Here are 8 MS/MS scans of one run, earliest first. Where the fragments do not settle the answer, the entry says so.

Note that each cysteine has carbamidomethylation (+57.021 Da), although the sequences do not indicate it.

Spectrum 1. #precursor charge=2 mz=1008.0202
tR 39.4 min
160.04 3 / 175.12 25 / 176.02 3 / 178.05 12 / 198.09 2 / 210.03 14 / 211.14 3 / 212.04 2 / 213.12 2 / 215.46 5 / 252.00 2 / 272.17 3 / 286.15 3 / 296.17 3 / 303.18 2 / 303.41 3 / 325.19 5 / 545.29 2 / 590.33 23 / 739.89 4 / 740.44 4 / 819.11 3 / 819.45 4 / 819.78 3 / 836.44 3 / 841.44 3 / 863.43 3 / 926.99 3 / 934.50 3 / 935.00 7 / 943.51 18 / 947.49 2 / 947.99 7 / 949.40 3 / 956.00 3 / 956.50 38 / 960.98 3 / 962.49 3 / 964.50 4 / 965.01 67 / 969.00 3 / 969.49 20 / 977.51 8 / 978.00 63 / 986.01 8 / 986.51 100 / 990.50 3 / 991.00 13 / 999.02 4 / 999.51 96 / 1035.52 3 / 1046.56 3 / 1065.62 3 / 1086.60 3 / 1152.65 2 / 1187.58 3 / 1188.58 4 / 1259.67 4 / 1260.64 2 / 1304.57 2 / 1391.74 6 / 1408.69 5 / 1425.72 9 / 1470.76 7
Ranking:
#1 (+43.01)-RIMTPNPVTVASDTSVQR (prob. 35%)
Fragment ions: 175.12 y1 | 303.18 y2 | 590.33 y5 | 863.43 y8 | 962.49 y9 | 1259.67 y12 | 1470.76 y14 | 545.29 b4 | 1425.72 b13 | 286.15 y2-NH3 | 296.17 b2-NH3 | 934.50 b8-H2O | 1408.69 b13-NH3 | 999.02 parent-H2O^2+ | 999.51 parent-NH3^2+

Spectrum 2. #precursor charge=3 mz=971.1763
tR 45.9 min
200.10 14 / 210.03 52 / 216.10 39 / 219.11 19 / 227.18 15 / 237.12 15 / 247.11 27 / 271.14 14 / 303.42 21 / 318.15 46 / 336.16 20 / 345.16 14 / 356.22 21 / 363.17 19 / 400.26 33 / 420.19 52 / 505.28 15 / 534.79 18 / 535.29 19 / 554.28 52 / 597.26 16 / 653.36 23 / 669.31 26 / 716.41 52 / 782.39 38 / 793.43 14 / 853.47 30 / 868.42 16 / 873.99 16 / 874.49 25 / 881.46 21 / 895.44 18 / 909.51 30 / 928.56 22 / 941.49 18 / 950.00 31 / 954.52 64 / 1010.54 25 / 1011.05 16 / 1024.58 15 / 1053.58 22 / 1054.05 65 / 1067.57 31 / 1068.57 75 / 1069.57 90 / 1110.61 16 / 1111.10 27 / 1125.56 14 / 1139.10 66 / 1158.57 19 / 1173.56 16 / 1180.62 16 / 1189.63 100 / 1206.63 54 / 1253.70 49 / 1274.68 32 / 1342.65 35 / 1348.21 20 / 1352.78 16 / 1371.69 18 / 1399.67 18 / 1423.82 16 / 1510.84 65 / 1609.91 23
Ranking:
#1 NTFGITGISSDAHVSAVSLVTHGTAQAIR selected as M+1 (prob. 99%)
Modified residues: none
Chemical formula: C125H204N38O42
Theoretical neutral mass: 2909.4995 Da
Bonds covered: 18 of 28
Residues the ladder does not order: N1-T2, G7-I8, S10-D11, S18-L19, G23-R29
Fragment ions: 716.41 y7 | 853.47 y8 | 954.52 y9 | 1053.58 y10 | 1253.70 y12 | 1352.78 y13 | 1423.82 y14 | 1510.84 y15 | 1609.91 y16 | 873.99 y17^2+ | 909.51 y18^2+ | 1010.54 y20^2+ | 1054.05 y21^2+ | 1139.10 y23^2+ | 1189.63 y24^2+ | 1274.68 y26^2+ | 1348.21 y27^2+ | 216.10 b2 | 363.17 b3 | 420.19 b4 | 1180.62 y24-H2O^2+ | 345.16 b3-H2O | 200.10 internal-AQ | 271.14 internal-AQA | 874.49 y17^2+ isotope

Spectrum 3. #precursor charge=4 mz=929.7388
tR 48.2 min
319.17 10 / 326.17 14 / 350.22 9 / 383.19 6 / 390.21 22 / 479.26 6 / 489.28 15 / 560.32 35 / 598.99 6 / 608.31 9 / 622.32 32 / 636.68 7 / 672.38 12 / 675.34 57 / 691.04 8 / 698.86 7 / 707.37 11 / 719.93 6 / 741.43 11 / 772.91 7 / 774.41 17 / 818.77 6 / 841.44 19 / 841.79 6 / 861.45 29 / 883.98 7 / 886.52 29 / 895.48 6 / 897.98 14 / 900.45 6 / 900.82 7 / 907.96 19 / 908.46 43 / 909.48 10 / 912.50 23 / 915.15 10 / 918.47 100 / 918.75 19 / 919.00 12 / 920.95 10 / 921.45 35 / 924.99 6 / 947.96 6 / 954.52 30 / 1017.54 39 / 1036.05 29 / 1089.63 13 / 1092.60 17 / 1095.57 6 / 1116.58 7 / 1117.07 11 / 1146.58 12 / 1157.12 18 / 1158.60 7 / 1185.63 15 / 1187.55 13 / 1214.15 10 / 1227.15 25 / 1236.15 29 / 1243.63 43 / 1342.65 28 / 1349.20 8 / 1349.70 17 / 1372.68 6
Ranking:
#1 LVHEEVKHSSGLLDHILYLEGTPEVGSVDAVASGR selected as M+2 (prob. 99%)
Modified residues: none
Chemical formula: C163H261N45O54
Theoretical neutral mass: 3712.9061 Da
Bonds covered: 22 of 34
Residues the ladder does not order: L1-H3, K7-D14, P23-E24, S33-R35
Fragment ions: 319.17 y3 | 390.21 y4 | 489.28 y5 | 560.32 y6 | 675.34 y7 | 774.41 y8 | 861.45 y9 | 918.47 y10 | 1017.54 y11 | 1243.63 y13 | 622.32 y13^2+ | 350.22 b3 | 479.26 b4 | 608.31 b5 | 707.37 b6 | 772.91 b14^2+ | 841.44 b15^2+ | 897.98 b16^2+ | 598.99 b16^3+ | 954.52 b17^2+ | 636.68 b17^3+ | 1036.05 b18^2+ | 691.04 b18^3+ | 1092.60 b19^2+ | 1157.12 b20^2+ | 1185.63 b21^2+ | 1236.15 b22^2+ | 1349.20 b24^2+ | 900.45 y10-H2O | 1227.15 b22-H2O^2+ | 326.17 internal-PEV | 383.19 internal-PEVG | 1349.70 b24^2+ isotope

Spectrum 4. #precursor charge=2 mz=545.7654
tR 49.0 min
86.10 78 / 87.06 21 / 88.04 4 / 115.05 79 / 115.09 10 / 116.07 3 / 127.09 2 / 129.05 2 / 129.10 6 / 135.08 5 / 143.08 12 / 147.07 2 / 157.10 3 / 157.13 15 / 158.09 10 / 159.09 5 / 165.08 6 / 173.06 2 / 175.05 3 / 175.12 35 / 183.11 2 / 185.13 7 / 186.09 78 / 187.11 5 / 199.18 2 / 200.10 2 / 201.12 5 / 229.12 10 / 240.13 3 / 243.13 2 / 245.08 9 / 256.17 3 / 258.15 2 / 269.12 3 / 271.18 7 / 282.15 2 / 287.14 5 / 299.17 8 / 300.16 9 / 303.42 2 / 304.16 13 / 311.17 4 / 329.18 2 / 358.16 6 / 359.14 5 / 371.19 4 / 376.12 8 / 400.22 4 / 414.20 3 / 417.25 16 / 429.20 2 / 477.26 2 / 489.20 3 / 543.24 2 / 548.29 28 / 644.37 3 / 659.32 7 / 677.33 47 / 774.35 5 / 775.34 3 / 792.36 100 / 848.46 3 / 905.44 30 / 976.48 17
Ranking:
#1 (+43.01)-AALDEMIER (prob. 90%)
Modified residues: carbamylation on the N-terminus
Chemical formula: C44H75N13O17S
Theoretical neutral mass: 1089.5125 Da
Mass error: +3.5 ppm
Bonds covered: 8 of 8
Residues the ladder does not order: none
Fragment ions: 175.12 y1 | 304.16 y2 | 417.25 y3 | 548.29 y4 | 677.33 y5 | 792.36 y6 | 905.44 y7 | 976.48 y8 | 115.05 b1 | 186.09 b2 | 299.17 b3 | 414.20 b4 | 543.24 b5 | 287.14 y2-NH3 | 400.22 y3-NH3 | 659.32 y5-H2O | 774.35 y6-H2O | 775.34 y6-NH3 | 87.06 a1 | 158.09 a2 | 271.18 a3 | 157.13 internal-AL-CO | 185.13 internal-AL | 201.12 internal-LD-CO | 229.12 internal-LD | 243.13 internal-IE | 245.08 internal-DE | 300.16 internal-ALD | 358.16 internal-LDE | 376.12 internal-DEM | 429.20 internal-ALDE | 489.20 internal-LDEM | 86.10 imm(L/I)

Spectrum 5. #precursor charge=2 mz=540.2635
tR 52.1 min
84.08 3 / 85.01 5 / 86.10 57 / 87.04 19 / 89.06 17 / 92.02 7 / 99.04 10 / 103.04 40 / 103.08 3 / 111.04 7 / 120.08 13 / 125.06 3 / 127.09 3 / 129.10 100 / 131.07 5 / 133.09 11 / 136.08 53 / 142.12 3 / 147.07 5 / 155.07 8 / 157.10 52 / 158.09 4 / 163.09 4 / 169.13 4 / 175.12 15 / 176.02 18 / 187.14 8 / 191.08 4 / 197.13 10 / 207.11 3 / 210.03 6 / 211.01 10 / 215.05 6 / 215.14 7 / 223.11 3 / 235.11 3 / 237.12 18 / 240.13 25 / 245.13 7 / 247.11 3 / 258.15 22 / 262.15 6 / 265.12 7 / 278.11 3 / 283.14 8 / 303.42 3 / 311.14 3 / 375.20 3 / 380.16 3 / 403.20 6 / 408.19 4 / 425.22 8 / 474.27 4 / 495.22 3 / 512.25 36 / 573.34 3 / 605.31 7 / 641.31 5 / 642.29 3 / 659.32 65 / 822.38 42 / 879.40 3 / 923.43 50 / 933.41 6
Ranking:
#1 (+43.01)-ITYFSYSR (prob. 90%)
Modified residues: carbamylation on the N-terminus
Chemical formula: C50H70N12O15
Theoretical neutral mass: 1078.5084 Da
Mass error: +3.8 ppm
Bonds covered: 7 of 7
Residues the ladder does not order: none
Fragment ions: 175.12 y1 | 262.15 y2 | 425.22 y3 | 512.25 y4 | 659.32 y5 | 822.38 y6 | 923.43 y7 | 157.10 b1 | 258.15 b2 | 158.09 y1-NH3 | 245.13 y2-NH3 | 408.19 y3-NH3 | 495.22 y4-NH3 | 641.31 y5-H2O | 642.29 y5-NH3 | 240.13 b2-H2O | 403.20 b3-H2O | 129.10 a1 | 207.11 internal-FS-CO | 235.11 internal-FS | 237.12 internal-TY-CO | 247.11 internal-TY-H2O | 265.12 internal-TY | 283.14 internal-YF-CO | 311.14 internal-YF | 86.10 imm(L/I) | 120.08 imm(F) | 136.08 imm(Y)

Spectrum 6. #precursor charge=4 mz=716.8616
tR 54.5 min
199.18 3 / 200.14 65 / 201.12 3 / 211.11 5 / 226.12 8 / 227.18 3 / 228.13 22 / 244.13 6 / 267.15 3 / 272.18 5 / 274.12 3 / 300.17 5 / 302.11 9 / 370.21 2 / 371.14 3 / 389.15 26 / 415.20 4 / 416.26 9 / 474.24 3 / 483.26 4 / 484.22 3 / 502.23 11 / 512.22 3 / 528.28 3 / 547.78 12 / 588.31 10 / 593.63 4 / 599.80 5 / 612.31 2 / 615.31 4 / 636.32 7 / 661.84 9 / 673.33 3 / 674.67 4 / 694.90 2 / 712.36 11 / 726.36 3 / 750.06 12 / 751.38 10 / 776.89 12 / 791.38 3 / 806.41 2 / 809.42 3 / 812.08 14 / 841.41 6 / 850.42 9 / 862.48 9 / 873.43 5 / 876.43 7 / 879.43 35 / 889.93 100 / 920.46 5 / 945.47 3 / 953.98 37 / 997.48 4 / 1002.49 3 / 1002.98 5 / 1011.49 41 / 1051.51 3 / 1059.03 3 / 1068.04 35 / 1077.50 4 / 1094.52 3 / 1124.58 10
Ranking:
#1 NLSDWLLDKPETEVEERYTELGAR selected as M+1 (prob. 99%)
Modified residues: none
Chemical formula: C125H195N33O44
Theoretical neutral mass: 2862.4036 Da
Bonds covered: 18 of 23
Residues the ladder does not order: N1-L2, Y18-E20, L21-G22, A23-R24
Fragment ions: 416.26 y4 | 809.42 y7 | 483.26 y8^2+ | 547.78 y9^2+ | 612.31 y10^2+ | 661.84 y11^2+ | 726.36 y12^2+ | 776.89 y13^2+ | 841.41 y14^2+ | 889.93 y15^2+ | 593.63 y15^3+ | 953.98 y16^2+ | 636.32 y16^3+ | 1011.49 y17^2+ | 674.67 y17^3+ | 1068.04 y18^2+ | 712.36 y18^3+ | 1124.58 y19^2+ | 750.06 y19^3+ | 812.08 y20^3+ | 850.42 y21^3+ | 879.43 y22^3+ | 228.13 b2 | 873.43 b22^3+ | 528.28 y5-NH3 | 945.47 y16-NH3^2+ | 1002.49 y17-H2O^2+ | 1002.98 y17-NH3^2+ | 1059.03 y18-H2O^2+ | 211.11 b2-NH3 | 876.43 b15-H2O^2+ | 200.14 a2 | 199.18 internal-LL-CO | 201.12 internal-LS | 227.18 internal-LL | 244.13 internal-DK | 272.18 internal-WL-CO | 274.12 internal-DW-CO | 300.17 internal-WL | 302.11 internal-DW | 371.14 internal-SDW-H2O | 389.15 internal-SDW | 415.20 internal-DWL | 502.23 internal-LSDW

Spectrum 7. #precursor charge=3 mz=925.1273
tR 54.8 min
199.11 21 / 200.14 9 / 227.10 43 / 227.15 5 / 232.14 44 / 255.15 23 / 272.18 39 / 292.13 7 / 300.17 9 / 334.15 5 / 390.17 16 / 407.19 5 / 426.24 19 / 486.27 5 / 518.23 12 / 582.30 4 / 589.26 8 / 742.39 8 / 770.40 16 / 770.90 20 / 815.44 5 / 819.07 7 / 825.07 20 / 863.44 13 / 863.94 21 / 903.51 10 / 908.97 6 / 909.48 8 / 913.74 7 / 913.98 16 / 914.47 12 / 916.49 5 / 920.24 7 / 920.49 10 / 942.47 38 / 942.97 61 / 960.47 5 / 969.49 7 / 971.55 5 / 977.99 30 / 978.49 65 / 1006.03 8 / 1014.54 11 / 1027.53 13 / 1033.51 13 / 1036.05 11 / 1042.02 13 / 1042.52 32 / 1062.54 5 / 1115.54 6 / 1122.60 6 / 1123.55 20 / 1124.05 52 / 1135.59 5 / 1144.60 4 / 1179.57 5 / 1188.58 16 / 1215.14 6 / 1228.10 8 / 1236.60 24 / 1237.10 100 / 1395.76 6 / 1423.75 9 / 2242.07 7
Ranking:
#1 WLPEYQAGTWGPVEADRLIQNDGR selected as M+2 (prob. 90%)
Modified residues: none
Chemical formula: C124H183N35O38
Theoretical neutral mass: 2770.3463 Da
Bonds covered: 10 of 23
Residues the ladder does not order: W1-L2, P3-E4, G8-T9, G11-D16, L18-D22, G23-R24
Fragment ions: 232.14 y2 | 815.44 y7 | 971.55 y8 | 486.27 y8^2+ | 770.40 y14^2+ | 863.44 y15^2+ | 942.47 y17^2+ | 977.99 y18^2+ | 1042.02 y19^2+ | 1123.55 y20^2+ | 1236.60 y22^2+ | 300.17 b2 | 969.49 y18-NH3^2+ | 1033.51 y19-NH3^2+ | 1179.57 y21-NH3^2+ | 272.18 a2 | 390.17 internal-PEY | 518.23 internal-PEYQ | 589.26 internal-PEYQA | 770.90 y14^2+ isotope | 863.94 y15^2+ isotope | 942.97 y17^2+ isotope | 978.49 y18^2+ isotope | 1042.52 y19^2+ isotope | 1124.05 y20^2+ isotope | 1237.10 y22^2+ isotope

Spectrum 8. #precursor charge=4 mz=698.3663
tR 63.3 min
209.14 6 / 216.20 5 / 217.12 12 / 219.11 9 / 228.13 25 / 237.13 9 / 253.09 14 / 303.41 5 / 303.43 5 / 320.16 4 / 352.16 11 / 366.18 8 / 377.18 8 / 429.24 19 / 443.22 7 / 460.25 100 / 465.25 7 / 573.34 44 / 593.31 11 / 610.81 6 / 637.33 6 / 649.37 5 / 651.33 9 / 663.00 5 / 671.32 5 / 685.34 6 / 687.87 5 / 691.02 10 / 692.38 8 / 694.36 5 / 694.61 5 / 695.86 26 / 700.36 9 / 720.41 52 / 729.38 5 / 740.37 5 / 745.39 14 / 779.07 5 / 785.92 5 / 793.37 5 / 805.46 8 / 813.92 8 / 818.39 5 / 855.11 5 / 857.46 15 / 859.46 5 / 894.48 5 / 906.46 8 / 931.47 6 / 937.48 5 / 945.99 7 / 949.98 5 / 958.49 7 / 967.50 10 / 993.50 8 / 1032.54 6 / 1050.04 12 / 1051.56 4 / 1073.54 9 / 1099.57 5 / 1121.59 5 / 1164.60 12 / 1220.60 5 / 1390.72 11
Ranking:
#1 (+43.01)-AILDHVLSSANHVGLFSEHFIPSTR (prob. 70%)
Fragment ions: 460.25 y4 | 573.34 y5 | 720.41 y6 | 857.46 y7 | 429.24 y7^2+ | 1073.54 y9 | 1220.60 y10 | 610.81 y10^2+ | 1390.72 y12 | 695.86 y12^2+ | 745.39 y13^2+ | 813.92 y14^2+ | 906.46 y16^2+ | 949.98 y17^2+ | 993.50 y18^2+ | 1050.04 y19^2+ | 700.36 y19^3+ | 1099.57 y20^2+ | 779.07 y21^3+ | 855.11 y23^3+ | 228.13 b2 | 593.31 b5 | 692.38 b6 | 805.46 b7 | 1164.60 b11 | 651.33 b12^2+ | 729.38 b14^2+ | 785.92 b15^2+ | 859.46 b16^2+ | 967.50 b18^2+ | 691.02 b19^3+ | 443.22 y4-NH3 | 1032.54 b10-H2O | 958.49 b18-H2O^2+ | 209.14 internal-HV-CO | 237.13 internal-HV | 253.09 internal-DH | 352.16 internal-DHV | 366.18 internal-LDH | 465.25 internal-LDHV

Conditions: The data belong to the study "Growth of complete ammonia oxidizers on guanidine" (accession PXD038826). The sample under study is from Candidatus Nitrospira inopinata. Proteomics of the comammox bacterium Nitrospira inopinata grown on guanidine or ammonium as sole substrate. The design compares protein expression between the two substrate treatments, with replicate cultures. Peptides were generated by digestion with trypsin. The fragmentation method was HCD, and the measurements were made on Q Exactive HF.